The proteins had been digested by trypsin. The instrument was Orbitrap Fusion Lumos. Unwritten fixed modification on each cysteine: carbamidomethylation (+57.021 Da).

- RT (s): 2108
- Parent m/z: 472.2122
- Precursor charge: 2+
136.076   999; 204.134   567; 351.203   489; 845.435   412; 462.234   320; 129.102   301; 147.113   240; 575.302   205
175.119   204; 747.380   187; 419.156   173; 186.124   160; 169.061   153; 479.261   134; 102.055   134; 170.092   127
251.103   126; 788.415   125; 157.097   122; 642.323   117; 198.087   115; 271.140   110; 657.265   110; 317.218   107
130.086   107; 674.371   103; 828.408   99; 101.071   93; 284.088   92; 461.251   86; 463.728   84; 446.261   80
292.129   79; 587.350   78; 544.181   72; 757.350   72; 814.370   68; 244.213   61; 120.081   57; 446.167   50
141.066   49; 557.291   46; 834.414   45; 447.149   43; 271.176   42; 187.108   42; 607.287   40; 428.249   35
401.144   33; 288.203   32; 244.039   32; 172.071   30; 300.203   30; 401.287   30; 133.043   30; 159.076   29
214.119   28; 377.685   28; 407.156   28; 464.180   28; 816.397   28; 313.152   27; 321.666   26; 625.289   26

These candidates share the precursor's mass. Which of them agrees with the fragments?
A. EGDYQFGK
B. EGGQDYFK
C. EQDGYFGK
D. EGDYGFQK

A

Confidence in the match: very strong, 99%
Identified fragments: {"101.07": "immonium Q", "102.06": "a1", "120.08": "immonium F", "129.10": "y1-18", "130.09": "y1-17", "136.08": "immonium Y", "147.11": "y1", "159.08": "a2", "169.06": "b2-18", "186.12": "y2-18", "187.11": "y2-17", "204.13": "y2", "284.09": "b3-18", "292.13": "int. YQ", "313.15": "y5-17^2", "321.67": "y5^2", "351.20": "y3", "407.16": "int. DYQ", "447.15": "b4-18", "461.25": "y4-18", "462.23": "y4-17", "464.18": "int. GDYQ", "479.26": "y4", "642.32": "y5", "757.35": "y6", "814.37": "y7"}
Apparently also in the isolation window: VGNVEELGK, 2+, precursor 472.76. Ions: b2 157.10, b3 271.14, y3 317.22, y4 446.26, y5 575.30, y6 674.37, y7 788.42, y8 845.44